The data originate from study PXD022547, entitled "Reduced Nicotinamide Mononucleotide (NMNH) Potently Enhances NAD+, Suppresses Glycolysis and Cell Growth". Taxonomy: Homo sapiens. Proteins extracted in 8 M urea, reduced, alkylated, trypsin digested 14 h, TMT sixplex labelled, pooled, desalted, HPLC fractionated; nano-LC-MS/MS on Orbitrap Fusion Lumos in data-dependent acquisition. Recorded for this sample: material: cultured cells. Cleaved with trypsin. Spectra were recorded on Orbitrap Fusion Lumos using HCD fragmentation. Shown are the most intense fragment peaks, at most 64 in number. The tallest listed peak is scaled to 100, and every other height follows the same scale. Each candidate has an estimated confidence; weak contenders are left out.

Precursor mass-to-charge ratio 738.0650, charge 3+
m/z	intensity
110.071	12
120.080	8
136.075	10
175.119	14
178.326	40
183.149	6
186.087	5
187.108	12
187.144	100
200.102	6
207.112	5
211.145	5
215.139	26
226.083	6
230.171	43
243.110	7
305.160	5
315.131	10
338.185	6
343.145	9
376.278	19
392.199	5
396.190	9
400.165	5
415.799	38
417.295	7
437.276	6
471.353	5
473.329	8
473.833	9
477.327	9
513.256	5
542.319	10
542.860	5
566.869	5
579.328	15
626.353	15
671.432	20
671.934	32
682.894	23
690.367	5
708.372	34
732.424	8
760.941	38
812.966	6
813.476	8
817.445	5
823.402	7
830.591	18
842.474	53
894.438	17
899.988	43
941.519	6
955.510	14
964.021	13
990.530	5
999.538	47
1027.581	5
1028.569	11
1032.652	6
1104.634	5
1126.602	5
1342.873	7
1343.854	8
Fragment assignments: 120.080 imm. F, 136.075 imm. Y, 175.119 y1, 187.144 a2, 215.139 b2, 230.171 cleaved tag, 305.160 y2-NH3, 315.131 internal-AQD, 392.199 y3-NH3, 471.353 internal-LK[+229.1629], 579.328 y5, 626.353 y9²⁺, 682.894 y10²⁺, 690.367 y6-H2O, 708.372 y6, 732.424 y11²⁺, 760.941 y12²⁺, 817.445 b13²⁺, 823.402 y7, 842.474 y13²⁺, 894.438 y8, 899.988 y14²⁺, 955.510 y15-NH3²⁺, 964.021 y15²⁺, 990.530 y16-H2O²⁺, 999.538 y16²⁺
Top hit: TIAQDYGVLK[+229.1629]ADEGISFR
Confidence: 0.99
Could also be: n/a
PTMs: a TMT 6/10/11-plex tag on K10
Theoretical neutral mass: 2211.1738 Da
Source protein: Peroxiredoxin-1 (PRDX1, Q06830)
Location: 111-128
Species: Homo sapiens
Measured neutral mass: 2211.173 Da
Residues whose order the peaks leave open: T1-I2, G14-F17